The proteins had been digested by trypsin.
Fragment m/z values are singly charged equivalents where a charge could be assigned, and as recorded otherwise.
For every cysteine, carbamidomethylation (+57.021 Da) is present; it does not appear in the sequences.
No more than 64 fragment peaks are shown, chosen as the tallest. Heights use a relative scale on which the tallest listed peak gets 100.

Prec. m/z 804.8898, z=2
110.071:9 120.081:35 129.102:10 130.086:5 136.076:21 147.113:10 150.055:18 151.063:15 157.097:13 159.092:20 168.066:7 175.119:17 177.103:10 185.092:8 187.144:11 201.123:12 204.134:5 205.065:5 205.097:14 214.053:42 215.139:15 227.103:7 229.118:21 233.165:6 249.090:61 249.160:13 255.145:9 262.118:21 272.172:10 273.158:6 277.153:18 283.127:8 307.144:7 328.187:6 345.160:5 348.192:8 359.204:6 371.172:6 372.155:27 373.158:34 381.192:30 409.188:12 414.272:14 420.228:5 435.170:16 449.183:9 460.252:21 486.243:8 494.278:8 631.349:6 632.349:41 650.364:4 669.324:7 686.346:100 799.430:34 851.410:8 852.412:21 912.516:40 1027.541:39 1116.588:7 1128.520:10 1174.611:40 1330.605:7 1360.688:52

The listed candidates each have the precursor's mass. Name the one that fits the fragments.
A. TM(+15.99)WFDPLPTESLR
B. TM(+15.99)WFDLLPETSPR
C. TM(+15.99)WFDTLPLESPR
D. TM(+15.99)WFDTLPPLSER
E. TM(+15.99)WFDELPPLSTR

Choice B (TM(+15.99)WFDLLPETSPR). Count the b and y ions that match: 7 for A, 12 for B, 9 for C, 7 for D and 7 for E.

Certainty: 0.99
Peaks accounted for:
m/z 686.346: y6
m/z 249.090: b2
m/z 1360.688: y11
m/z 1174.611: y10
m/z 912.516: y8
m/z 1027.541: y9
m/z 120.081: imm(F)
m/z 799.430: y7
m/z 460.252: y4
m/z 229.118: int. DL
m/z 159.092: imm(W)
m/z 175.119: y1
m/z 435.170: b3
m/z 201.123: int. DL-CO
m/z 272.172: y2
m/z 255.145: y2-NH3
m/z 449.183: int. WFD
m/z 185.092: b2-CH4SO
m/z 227.103: int. PE
m/z 669.324: y6-NH3
m/z 371.172: b3-CH4SO
m/z 359.204: y3